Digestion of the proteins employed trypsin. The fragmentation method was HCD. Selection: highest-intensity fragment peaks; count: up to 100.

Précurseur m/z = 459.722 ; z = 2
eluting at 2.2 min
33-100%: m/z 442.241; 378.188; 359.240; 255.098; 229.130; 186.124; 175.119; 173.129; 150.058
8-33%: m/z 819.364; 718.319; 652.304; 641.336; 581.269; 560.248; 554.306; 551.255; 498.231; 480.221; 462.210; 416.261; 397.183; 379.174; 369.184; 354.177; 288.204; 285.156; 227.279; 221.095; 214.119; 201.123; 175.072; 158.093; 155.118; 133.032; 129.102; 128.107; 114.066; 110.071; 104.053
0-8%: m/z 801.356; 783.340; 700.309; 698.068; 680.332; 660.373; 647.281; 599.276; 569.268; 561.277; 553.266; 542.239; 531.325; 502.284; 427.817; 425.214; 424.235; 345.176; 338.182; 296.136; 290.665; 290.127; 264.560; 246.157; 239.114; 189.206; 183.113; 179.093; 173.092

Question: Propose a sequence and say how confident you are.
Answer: VTASHTTAM
Match confidence: secure

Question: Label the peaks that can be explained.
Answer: [(104.053, "imm(M)"), (110.071, "imm(H)"), (150.058, "y1"), (173.129, "a2"), (183.113, "b2-H2O"), (201.123, "b2"), (221.095, "y2"), (296.136, "int(ASH)"), (397.183, "int(TASH)"), (542.239, "y5-H2O"), (560.248, "y5"), (647.281, "y6"), (680.332, "b7-H2O"), (700.309, "y7-H2O"), (718.319, "y7"), (801.356, "y8-H2O"), (819.364, "y8")]